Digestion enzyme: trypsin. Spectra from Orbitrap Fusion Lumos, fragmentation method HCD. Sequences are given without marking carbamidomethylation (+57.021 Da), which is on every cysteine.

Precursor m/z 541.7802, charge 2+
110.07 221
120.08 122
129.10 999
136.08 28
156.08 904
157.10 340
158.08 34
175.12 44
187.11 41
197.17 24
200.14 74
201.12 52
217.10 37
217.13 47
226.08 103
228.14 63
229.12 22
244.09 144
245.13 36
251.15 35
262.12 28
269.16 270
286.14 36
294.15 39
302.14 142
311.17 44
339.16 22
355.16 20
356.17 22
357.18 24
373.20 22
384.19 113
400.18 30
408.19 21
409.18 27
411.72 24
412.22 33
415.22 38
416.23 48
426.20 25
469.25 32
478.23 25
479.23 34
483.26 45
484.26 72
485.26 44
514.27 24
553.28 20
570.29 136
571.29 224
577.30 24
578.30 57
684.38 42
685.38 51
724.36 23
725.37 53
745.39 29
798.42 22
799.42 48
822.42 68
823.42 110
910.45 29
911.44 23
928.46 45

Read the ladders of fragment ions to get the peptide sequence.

The precursor's neutral mass is 1081.546 Da, given m/z 541.7802 and charge 2+.

y ions in order from the C-terminus, measured from water plus a proton (19.018):
y1 156.08: +137.06 = H
y2 269.16: +113.08 = L/I
y3 384.19: +115.03 = D
y4 483.26: +99.07 = V
y5 570.29: +87.03 = S
The whole peptide (MH+) lies 512.26 above the last y ion, matching a gap (residues unknown)

In the b series, reading runs from the N-terminus and begins at a proton (1.007):
b? 157.10: +156.09 = possibly R, or G + V (order not shown)
b? 286.14: +129.04 = E
b? 400.18: +114.04 = N

Across the two ladders, b 400.18 to the complement of y 570.29: 113.09 = L/I

Together the steps give [156.09 Da]ENLSVDLH, with each open stretch written as its mass. Leu and Ile weigh the same, so both are written L.

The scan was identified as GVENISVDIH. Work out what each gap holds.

156.09 Da is GV, whose residues add up to 156.090.
The peptide's calculated mass is 1081.540 Da.

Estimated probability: 99%
Assignments:
- a2, 129.10
- y1, 156.08
- b2, 157.10
- y2, 269.16
- imm H, 110.07
- EN internal, 244.09
- SVD internal, 302.14
- y5, 570.29
- y3, 384.19
- EN-H2O internal, 226.08
- NI-CO internal, 200.14
- NI internal, 228.14
- IS internal, 201.12
- y4, 483.26
- SV internal, 187.11
- ISVD internal, 415.22
- b3, 286.14
- y2-H2O, 251.15
- b4, 400.18
- b9-NH3, 910.45